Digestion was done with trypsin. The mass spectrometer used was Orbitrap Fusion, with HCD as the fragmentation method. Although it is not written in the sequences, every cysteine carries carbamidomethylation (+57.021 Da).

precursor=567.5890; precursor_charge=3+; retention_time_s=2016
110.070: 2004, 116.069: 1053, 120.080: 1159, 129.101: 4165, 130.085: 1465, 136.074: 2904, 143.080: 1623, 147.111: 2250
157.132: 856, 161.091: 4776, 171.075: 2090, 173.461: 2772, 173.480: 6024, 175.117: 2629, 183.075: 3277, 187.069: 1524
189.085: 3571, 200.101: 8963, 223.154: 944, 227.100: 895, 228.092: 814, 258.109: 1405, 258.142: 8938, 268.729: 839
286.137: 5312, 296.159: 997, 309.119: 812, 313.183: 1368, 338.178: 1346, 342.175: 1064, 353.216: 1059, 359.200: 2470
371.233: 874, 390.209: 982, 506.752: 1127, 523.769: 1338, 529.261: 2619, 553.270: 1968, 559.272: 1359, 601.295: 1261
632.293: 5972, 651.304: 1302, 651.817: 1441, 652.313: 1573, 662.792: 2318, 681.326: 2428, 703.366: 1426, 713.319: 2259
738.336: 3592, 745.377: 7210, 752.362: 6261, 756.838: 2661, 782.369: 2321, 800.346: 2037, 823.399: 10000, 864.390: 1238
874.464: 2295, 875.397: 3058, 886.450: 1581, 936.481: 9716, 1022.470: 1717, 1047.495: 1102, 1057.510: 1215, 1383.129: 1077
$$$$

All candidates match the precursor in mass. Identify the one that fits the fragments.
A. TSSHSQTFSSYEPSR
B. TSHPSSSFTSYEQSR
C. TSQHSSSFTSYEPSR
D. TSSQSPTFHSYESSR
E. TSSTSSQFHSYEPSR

E (TSSTSSQFHSYEPSR). A count of matched b and y ions gives 8 for A, 5 for B, 7 for C, 5 for D and 11 for E.

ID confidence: 99%
Identified fragments: [(161.091, "a2"), (738.336, "y6"), (189.085, "b2"), (875.397, "y7"), (136.074, "Imm-Y"), (756.838, "y13++"), (175.117, "y1"), (359.200, "y3"), (662.792, "y11++"), (713.319, "y12++"), (171.075, "b2-H2O"), (800.346, "y14++"), (110.070, "Imm-H"), (1022.470, "y8"), (258.109, "b3-H2O"), (651.304, "y5"), (120.080, "Imm-F"), (342.175, "y3-NH3")]
Probably mixed in: AQIAAQYSGAR, 2+, precursor 568.30. Ions: b2 200.101, b3 313.183, y4 390.209, y5 553.270, y6 681.326, y7 752.362, y8 823.399, y9 936.481